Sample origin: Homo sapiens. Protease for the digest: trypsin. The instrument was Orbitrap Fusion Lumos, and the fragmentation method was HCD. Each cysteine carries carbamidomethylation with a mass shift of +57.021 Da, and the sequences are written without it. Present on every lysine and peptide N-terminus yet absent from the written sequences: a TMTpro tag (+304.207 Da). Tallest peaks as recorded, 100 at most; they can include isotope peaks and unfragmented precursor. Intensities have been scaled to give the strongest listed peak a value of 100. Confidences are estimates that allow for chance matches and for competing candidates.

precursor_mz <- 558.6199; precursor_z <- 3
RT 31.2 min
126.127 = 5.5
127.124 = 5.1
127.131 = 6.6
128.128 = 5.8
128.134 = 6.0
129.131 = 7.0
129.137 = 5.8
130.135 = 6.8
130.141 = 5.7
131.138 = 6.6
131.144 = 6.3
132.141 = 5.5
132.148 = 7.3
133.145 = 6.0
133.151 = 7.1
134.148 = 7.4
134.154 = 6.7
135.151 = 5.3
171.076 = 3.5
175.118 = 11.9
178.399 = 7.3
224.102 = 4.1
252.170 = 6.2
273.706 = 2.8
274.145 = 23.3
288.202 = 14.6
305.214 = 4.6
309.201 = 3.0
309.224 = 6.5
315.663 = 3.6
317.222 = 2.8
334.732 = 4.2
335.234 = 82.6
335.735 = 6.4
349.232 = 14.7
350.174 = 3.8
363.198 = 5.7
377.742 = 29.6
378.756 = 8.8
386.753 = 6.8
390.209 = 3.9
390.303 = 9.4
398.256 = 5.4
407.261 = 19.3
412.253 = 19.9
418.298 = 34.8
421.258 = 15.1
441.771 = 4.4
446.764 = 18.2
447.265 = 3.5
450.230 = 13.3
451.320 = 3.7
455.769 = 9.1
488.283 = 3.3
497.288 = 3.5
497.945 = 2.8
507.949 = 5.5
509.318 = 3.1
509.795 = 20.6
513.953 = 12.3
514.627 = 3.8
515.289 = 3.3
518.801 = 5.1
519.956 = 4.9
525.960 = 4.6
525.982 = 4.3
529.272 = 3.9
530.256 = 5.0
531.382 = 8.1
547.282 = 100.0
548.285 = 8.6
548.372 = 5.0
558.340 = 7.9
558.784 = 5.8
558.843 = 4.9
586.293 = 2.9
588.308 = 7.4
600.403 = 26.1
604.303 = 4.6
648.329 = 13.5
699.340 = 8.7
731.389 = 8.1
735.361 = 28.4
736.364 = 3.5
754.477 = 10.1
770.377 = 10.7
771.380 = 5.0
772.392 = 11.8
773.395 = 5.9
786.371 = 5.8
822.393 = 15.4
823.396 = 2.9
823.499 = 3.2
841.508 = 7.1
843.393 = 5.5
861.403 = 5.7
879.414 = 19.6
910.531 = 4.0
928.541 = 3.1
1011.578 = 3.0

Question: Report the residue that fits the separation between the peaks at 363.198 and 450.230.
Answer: Gap: 87.032 | Match: serine (S) | Residue mass: 87.032

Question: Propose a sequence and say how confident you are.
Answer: IIS[Phospho]PGSSTPSSTR
Estimated confidence: confident, 99%
Competing matches: -

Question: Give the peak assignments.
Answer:
ion	m/z
y1+ +R	175.118
y3+ +ST	363.198
y4+ +S	450.230
y5+ +P	547.282
y5++	274.145
y6+ +T	648.329
y7+ +S	735.361
y8+ +S	822.393
y9+ +G	879.414
b1+ +I	418.298
b2+ +I	531.382
y5-H2O+	529.272
y5-NH3+	530.256
y6-H2O++	315.663
y9-H2O+	861.403
b3-H3PO4+	600.403
b5-H3PO4+	754.477
b6-H3PO4+	841.508
b7-H3PO4+	928.541
a1+	390.303
precursor-H3PO4+++	525.960
whole tag	305.214
tag reporter	126.127
tag reporter	127.124
tag reporter	127.131
tag reporter	128.128
tag reporter	128.134
tag reporter	129.131
tag reporter	129.137
tag reporter	130.135
tag reporter	130.141
tag reporter	131.138
tag reporter	131.144
tag reporter	132.141
tag reporter	132.148
tag reporter	133.145
tag reporter	133.151
tag reporter	134.148
tag reporter	134.154
tag reporter	135.151
y5+ iso1	548.285
y7+ iso1	736.364
y8+ iso1	823.396

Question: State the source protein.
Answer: Regulation of nuclear pre-mRNA domain-containing protein 2 (RPRD2, Q5VT52), residues 756 to 768.

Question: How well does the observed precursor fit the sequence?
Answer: Using the theoretical m/z of 558.6192, one obtains an error of +1.3 ppm.